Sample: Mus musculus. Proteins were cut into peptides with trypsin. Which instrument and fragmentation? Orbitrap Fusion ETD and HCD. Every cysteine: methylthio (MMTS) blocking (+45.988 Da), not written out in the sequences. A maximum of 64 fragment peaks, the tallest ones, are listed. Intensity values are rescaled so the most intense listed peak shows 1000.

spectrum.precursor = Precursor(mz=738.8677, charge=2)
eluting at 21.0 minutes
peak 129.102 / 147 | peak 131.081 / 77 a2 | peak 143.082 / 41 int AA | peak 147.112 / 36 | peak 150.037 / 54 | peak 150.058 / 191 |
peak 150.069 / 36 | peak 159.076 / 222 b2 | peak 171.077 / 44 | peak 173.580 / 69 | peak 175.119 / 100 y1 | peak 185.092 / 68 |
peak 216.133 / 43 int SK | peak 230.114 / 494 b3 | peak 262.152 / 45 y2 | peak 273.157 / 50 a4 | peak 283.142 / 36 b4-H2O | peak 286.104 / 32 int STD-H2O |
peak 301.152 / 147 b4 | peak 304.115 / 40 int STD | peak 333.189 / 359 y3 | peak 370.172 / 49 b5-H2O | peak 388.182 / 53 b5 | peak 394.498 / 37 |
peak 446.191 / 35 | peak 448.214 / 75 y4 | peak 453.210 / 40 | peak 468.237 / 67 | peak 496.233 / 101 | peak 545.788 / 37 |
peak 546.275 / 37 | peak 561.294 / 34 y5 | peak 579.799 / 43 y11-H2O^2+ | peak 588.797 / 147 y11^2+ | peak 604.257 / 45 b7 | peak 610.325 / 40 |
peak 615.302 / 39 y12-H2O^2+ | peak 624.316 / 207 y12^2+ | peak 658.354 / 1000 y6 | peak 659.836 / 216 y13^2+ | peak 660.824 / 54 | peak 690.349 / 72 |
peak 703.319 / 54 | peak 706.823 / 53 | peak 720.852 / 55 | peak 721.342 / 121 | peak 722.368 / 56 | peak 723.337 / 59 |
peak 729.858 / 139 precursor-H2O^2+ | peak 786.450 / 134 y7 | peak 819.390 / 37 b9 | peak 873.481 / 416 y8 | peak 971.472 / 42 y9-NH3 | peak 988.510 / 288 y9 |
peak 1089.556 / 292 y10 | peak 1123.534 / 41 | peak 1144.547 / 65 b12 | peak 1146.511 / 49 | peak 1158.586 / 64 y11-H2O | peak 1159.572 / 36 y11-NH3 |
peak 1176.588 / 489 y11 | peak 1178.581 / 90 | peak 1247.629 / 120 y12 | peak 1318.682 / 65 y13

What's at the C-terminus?
R, arginine.

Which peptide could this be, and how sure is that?
SAAASTDSKPIDASR
Estimated probability: 0.99

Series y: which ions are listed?
y1, y2, y3, y4, y5, y6, y7, y8, y9, y10, y11, y12 and y13.

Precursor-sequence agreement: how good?
Calculated m/z 738.8681 implies an error of -0.5 ppm.